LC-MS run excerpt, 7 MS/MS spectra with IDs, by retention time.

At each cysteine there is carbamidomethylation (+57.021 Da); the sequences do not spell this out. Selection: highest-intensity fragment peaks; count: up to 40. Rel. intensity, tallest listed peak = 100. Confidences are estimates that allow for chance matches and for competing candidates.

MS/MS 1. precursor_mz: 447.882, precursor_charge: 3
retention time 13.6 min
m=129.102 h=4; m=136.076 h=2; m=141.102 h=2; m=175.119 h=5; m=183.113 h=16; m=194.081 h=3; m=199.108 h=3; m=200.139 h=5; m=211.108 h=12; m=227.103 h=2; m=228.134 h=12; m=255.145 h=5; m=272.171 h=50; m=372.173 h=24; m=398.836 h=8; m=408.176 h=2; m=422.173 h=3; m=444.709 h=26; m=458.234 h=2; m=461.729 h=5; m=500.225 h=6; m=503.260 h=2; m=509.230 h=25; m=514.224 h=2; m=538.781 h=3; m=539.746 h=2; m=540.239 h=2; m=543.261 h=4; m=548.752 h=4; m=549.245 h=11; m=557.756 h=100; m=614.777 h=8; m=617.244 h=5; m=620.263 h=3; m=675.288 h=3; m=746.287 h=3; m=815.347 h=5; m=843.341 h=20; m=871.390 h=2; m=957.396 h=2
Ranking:
1. LNPEGRGCGEPR: 99%
Share of listed intensity explained: 76%
Ion assignments:
m=129.102 h=4 [?]; m=136.076 h=2 [?]; m=141.102 h=2 [?]; m=175.119 h=5 [y1]; m=183.113 h=16 [?]; m=194.081 h=3 [?]; m=199.108 h=3 [int. PE-CO]; m=200.139 h=5 [a2]; m=211.108 h=12 [b2-NH3]; m=227.103 h=2 [int. PE]; m=228.134 h=12 [b2]; m=255.145 h=5 [y2-NH3]; m=272.171 h=50 [y2]; m=372.173 h=24 [y10³⁺]; m=398.836 h=8 [?]; m=408.176 h=2 [?]; m=422.173 h=3 [?]; m=444.709 h=26 [y8²⁺]; m=458.234 h=2 [y4]; m=461.729 h=5 [?]; m=500.225 h=6 [y9-H2O²⁺]; m=503.260 h=2 [?]; m=509.230 h=25 [y9²⁺]; m=514.224 h=2 [?]; m=538.781 h=3 [?]; m=539.746 h=2 [?]; m=540.239 h=2 [?]; m=543.261 h=4 [?]; m=548.752 h=4 [y10-H2O²⁺]; m=549.245 h=11 [y10-NH3²⁺]; m=557.756 h=100 [y10²⁺]; m=614.777 h=8 [y11²⁺]; m=617.244 h=5 [?]; m=620.263 h=3 [?]; m=675.288 h=3 [y6]; m=746.287 h=3 [?]; m=815.347 h=5 [?]; m=843.341 h=20 [?]; m=871.390 h=2 [y8-NH3]; m=957.396 h=2 [?]

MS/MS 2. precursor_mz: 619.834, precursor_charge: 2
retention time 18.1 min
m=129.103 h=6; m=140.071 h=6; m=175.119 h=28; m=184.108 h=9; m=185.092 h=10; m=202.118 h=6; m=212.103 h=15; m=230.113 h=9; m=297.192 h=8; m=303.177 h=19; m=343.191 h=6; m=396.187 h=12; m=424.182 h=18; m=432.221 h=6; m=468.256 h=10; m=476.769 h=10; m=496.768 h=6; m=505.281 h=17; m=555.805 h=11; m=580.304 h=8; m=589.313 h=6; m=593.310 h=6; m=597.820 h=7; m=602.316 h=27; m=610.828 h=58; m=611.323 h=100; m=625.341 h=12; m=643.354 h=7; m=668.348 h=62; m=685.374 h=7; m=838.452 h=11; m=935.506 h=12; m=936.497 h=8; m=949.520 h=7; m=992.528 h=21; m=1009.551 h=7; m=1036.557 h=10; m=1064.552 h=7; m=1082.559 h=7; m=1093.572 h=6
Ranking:
1. QTGPGLPREGAR: 99%
Share of listed intensity explained: 77%
Ion assignments:
m=129.103 h=6 [?]; m=140.071 h=6 [?]; m=175.119 h=28 [y1]; m=184.108 h=9 [?]; m=185.092 h=10 [?]; m=202.118 h=6 [a2]; m=212.103 h=15 [b2-H2O]; m=230.113 h=9 [b2]; m=297.192 h=8 [?]; m=303.177 h=19 [y3]; m=343.191 h=6 [y6²⁺]; m=396.187 h=12 [?]; m=424.182 h=18 [b5-NH3]; m=432.221 h=6 [y4]; m=468.256 h=10 [y9-NH3²⁺]; m=476.769 h=10 [y9²⁺]; m=496.768 h=6 [y10-NH3²⁺]; m=505.281 h=17 [y10²⁺]; m=555.805 h=11 [y11²⁺]; m=580.304 h=8 [?]; m=589.313 h=6 [?]; m=593.310 h=6 [?]; m=597.820 h=7 [?]; m=602.316 h=27 [?]; m=610.828 h=58 [p-H2O²⁺]; m=611.323 h=100 [p-NH3²⁺]; m=625.341 h=12 [?]; m=643.354 h=7 [?]; m=668.348 h=62 [y6-NH3]; m=685.374 h=7 [y6]; m=838.452 h=11 [y8-NH3]; m=935.506 h=12 [y9-NH3]; m=936.497 h=8 [b9]; m=949.520 h=7 [?]; m=992.528 h=21 [y10-NH3]; m=1009.551 h=7 [y10]; m=1036.557 h=10 [a11]; m=1064.552 h=7 [b11]; m=1082.559 h=7 [?]; m=1093.572 h=6 [y11-NH3]

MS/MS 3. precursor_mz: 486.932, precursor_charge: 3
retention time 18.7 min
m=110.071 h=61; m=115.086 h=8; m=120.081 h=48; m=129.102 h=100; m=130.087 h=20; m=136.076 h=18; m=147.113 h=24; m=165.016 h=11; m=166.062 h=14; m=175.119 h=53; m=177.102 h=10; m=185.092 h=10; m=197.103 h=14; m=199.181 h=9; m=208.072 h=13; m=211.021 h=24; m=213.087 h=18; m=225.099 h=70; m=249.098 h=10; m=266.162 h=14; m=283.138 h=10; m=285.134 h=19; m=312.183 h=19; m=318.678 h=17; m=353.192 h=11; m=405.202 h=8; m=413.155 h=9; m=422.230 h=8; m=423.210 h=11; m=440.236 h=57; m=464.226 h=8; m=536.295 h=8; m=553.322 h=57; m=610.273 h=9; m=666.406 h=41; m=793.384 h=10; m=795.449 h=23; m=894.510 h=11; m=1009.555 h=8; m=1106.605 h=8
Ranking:
1. SHKPDVELIQHR: 99%
Share of listed intensity explained: 59%
Ion assignments:
m=110.071 h=61 [imm(H)]; m=115.086 h=8 [?]; m=120.081 h=48 [?]; m=129.102 h=100 [?]; m=130.087 h=20 [?]; m=136.076 h=18 [?]; m=147.113 h=24 [?]; m=165.016 h=11 [?]; m=166.062 h=14 [?]; m=175.119 h=53 [y1]; m=177.102 h=10 [b3²⁺]; m=185.092 h=10 [int. PD-CO]; m=197.103 h=14 [a2]; m=199.181 h=9 [?]; m=208.072 h=13 [?]; m=211.021 h=24 [?]; m=213.087 h=18 [int. PD]; m=225.099 h=70 [b2]; m=249.098 h=10 [?]; m=266.162 h=14 [int. HK]; m=283.138 h=10 [b5²⁺]; m=285.134 h=19 [?]; m=312.183 h=19 [y2]; m=318.678 h=17 [?]; m=353.192 h=11 [b3]; m=405.202 h=8 [?]; m=413.155 h=9 [?]; m=422.230 h=8 [y3-H2O]; m=423.210 h=11 [y3-NH3]; m=440.236 h=57 [y3]; m=464.226 h=8 [?]; m=536.295 h=8 [y4-NH3]; m=553.322 h=57 [y4]; m=610.273 h=9 [?]; m=666.406 h=41 [y5]; m=793.384 h=10 [b7]; m=795.449 h=23 [y6]; m=894.510 h=11 [y7]; m=1009.555 h=8 [y8]; m=1106.605 h=8 [y9]

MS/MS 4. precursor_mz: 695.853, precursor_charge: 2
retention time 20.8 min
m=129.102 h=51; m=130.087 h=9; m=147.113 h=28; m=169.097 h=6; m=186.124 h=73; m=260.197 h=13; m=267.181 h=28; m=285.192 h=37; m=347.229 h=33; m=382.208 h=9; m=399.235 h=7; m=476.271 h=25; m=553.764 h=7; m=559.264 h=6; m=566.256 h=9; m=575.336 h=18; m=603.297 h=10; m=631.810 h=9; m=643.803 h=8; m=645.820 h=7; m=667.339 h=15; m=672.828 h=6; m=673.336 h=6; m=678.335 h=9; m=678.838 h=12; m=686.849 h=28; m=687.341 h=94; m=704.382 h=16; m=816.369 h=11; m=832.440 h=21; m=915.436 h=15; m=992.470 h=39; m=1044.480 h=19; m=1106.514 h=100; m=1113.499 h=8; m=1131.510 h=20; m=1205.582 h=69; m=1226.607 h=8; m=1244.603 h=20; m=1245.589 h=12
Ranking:
1. GKVNCQEVESLK: 99%
Share of listed intensity explained: 92%
Ion assignments:
m=129.102 h=51 [y1-H2O]; m=130.087 h=9 [y1-NH3]; m=147.113 h=28 [y1]; m=169.097 h=6 [b2-NH3]; m=186.124 h=73 [b2]; m=260.197 h=13 [y2]; m=267.181 h=28 [b3-H2O]; m=285.192 h=37 [b3]; m=347.229 h=33 [y3]; m=382.208 h=9 [b4-NH3]; m=399.235 h=7 [b4]; m=476.271 h=25 [y4]; m=553.764 h=7 [y9²⁺]; m=559.264 h=6 [b5]; m=566.256 h=9 [b10²⁺]; m=575.336 h=18 [y5]; m=603.297 h=10 [y10²⁺]; m=631.810 h=9 [?]; m=643.803 h=8 [?]; m=645.820 h=7 [?]; m=667.339 h=15 [y11²⁺]; m=672.828 h=6 [?]; m=673.336 h=6 [?]; m=678.335 h=9 [?]; m=678.838 h=12 [?]; m=686.849 h=28 [p-H2O²⁺]; m=687.341 h=94 [p-NH3²⁺]; m=704.382 h=16 [y6]; m=816.369 h=11 [b7]; m=832.440 h=21 [y7]; m=915.436 h=15 [b8]; m=992.470 h=39 [y8]; m=1044.480 h=19 [b9]; m=1106.514 h=100 [y9]; m=1113.499 h=8 [b10-H2O]; m=1131.510 h=20 [b10]; m=1205.582 h=69 [y10]; m=1226.607 h=8 [?]; m=1244.603 h=20 [b11]; m=1245.589 h=12 [?]

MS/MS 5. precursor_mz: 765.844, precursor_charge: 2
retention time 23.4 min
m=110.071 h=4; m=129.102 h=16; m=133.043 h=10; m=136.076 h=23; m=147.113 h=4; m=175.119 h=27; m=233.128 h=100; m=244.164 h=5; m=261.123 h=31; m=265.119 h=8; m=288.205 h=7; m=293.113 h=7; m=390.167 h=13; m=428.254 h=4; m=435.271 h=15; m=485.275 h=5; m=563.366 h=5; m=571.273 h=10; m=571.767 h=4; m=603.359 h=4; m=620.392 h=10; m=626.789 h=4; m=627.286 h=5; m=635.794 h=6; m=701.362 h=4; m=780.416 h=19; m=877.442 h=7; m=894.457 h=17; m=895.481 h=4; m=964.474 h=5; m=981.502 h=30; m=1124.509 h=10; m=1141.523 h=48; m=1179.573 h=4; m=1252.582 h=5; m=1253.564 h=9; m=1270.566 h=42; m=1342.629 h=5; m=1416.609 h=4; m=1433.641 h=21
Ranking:
1. PYECSNCGKFLR: 99%
Share of listed intensity explained: 88%
Ion assignments:
m=110.071 h=4 [?]; m=129.102 h=16 [?]; m=133.043 h=10 [imm(C(cam))]; m=136.076 h=23 [imm(Y)]; m=147.113 h=4 [?]; m=175.119 h=27 [y1]; m=233.128 h=100 [a2]; m=244.164 h=5 [?]; m=261.123 h=31 [b2]; m=265.119 h=8 [int. YE-CO]; m=288.205 h=7 [y2]; m=293.113 h=7 [int. YE]; m=390.167 h=13 [b3]; m=428.254 h=4 [?]; m=435.271 h=15 [y3]; m=485.275 h=5 [?]; m=563.366 h=5 [y4]; m=571.273 h=10 [y9²⁺]; m=571.767 h=4 [?]; m=603.359 h=4 [y5-NH3]; m=620.392 h=10 [y5]; m=626.789 h=4 [y10-H2O²⁺]; m=627.286 h=5 [y10-NH3²⁺]; m=635.794 h=6 [y10²⁺]; m=701.362 h=4 [?]; m=780.416 h=19 [y6]; m=877.442 h=7 [y7-NH3]; m=894.457 h=17 [y7]; m=895.481 h=4 [?]; m=964.474 h=5 [y8-NH3]; m=981.502 h=30 [y8]; m=1124.509 h=10 [y9-NH3]; m=1141.523 h=48 [y9]; m=1179.573 h=4 [?]; m=1252.582 h=5 [?]; m=1253.564 h=9 [y10-NH3]; m=1270.566 h=42 [y10]; m=1342.629 h=5 [?]; m=1416.609 h=4 [y11-NH3]; m=1433.641 h=21 [y11]

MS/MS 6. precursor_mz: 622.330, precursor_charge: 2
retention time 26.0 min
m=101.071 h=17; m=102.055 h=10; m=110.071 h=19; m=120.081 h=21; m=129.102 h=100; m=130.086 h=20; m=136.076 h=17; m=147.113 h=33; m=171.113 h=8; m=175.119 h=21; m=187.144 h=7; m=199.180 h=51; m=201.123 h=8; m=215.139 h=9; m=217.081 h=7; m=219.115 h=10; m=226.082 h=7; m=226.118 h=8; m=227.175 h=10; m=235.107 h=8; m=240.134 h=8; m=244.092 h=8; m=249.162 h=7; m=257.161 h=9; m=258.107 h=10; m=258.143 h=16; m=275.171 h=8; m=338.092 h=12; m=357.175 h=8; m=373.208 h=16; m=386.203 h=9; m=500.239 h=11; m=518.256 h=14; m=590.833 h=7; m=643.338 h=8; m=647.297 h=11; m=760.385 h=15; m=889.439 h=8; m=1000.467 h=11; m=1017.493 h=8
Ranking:
1. LIQEIENEQK: 99%
Share of listed intensity explained: 62%
Ion assignments:
m=101.071 h=17 [imm(Q)]; m=102.055 h=10 [imm(E)]; m=110.071 h=19 [?]; m=120.081 h=21 [?]; m=129.102 h=100 [y1-H2O]; m=130.086 h=20 [y1-NH3]; m=136.076 h=17 [?]; m=147.113 h=33 [y1]; m=171.113 h=8 [?]; m=175.119 h=21 [?]; m=187.144 h=7 [?]; m=199.180 h=51 [a2]; m=201.123 h=8 [?]; m=215.139 h=9 [?]; m=217.081 h=7 [?]; m=219.115 h=10 [?]; m=226.082 h=7 [?]; m=226.118 h=8 [?]; m=227.175 h=10 [b2]; m=235.107 h=8 [?]; m=240.134 h=8 [?]; m=244.092 h=8 [?]; m=249.162 h=7 [?]; m=257.161 h=9 [y2-H2O]; m=258.107 h=10 [?]; m=258.143 h=16 [y2-NH3]; m=275.171 h=8 [y2]; m=338.092 h=12 [?]; m=357.175 h=8 [int. IEN]; m=373.208 h=16 [?]; m=386.203 h=9 [y3-H2O]; m=500.239 h=11 [y4-H2O]; m=518.256 h=14 [y4]; m=590.833 h=7 [?]; m=643.338 h=8 [?]; m=647.297 h=11 [y5]; m=760.385 h=15 [y6]; m=889.439 h=8 [y7]; m=1000.467 h=11 [y8-NH3]; m=1017.493 h=8 [y8]

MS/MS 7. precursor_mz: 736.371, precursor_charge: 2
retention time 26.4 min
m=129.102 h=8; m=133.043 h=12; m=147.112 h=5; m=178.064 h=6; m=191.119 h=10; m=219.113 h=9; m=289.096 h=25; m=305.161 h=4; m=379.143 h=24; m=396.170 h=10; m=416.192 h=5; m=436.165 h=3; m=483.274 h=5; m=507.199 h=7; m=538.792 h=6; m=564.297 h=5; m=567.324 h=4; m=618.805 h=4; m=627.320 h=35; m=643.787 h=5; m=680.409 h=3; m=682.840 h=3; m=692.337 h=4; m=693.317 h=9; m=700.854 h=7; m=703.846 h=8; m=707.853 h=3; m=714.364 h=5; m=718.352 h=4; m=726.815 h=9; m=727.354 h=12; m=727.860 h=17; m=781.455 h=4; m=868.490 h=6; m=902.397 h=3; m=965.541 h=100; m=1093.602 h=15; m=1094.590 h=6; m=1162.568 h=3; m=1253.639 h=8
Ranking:
1. AFCQPSTLTRYK: 99%
Share of listed intensity explained: 77%
Ion assignments:
m=129.102 h=8 [y1-H2O]; m=133.043 h=12 [imm(C(cam))]; m=147.112 h=5 [y1]; m=178.064 h=6 [?]; m=191.119 h=10 [a2]; m=219.113 h=9 [b2]; m=289.096 h=25 [int. CQ]; m=305.161 h=4 [?]; m=379.143 h=24 [b3]; m=396.170 h=10 [?]; m=416.192 h=5 [?]; m=436.165 h=3 [int. FCQ]; m=483.274 h=5 [y8²⁺]; m=507.199 h=7 [b4]; m=538.792 h=6 [y9-NH3²⁺]; m=564.297 h=5 [?]; m=567.324 h=4 [y4]; m=618.805 h=4 [y10-NH3²⁺]; m=627.320 h=35 [y10²⁺]; m=643.787 h=5 [?]; m=680.409 h=3 [y5]; m=682.840 h=3 [?]; m=692.337 h=4 [y11-NH3²⁺]; m=693.317 h=9 [?]; m=700.854 h=7 [y11²⁺]; m=703.846 h=8 [?]; m=707.853 h=3 [?]; m=714.364 h=5 [?]; m=718.352 h=4 [?]; m=726.815 h=9 [?]; m=727.354 h=12 [?]; m=727.860 h=17 [p-NH3²⁺]; m=781.455 h=4 [y6]; m=868.490 h=6 [y7]; m=902.397 h=3 [?]; m=965.541 h=100 [y8]; m=1093.602 h=15 [y9]; m=1094.590 h=6 [?]; m=1162.568 h=3 [b10]; m=1253.639 h=8 [y10]

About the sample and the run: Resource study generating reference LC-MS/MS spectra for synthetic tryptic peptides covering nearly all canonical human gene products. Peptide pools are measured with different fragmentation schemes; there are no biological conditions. Conditions of this sample: run type: standard. Fragmentation technique: HCD. Material: synthetic peptides.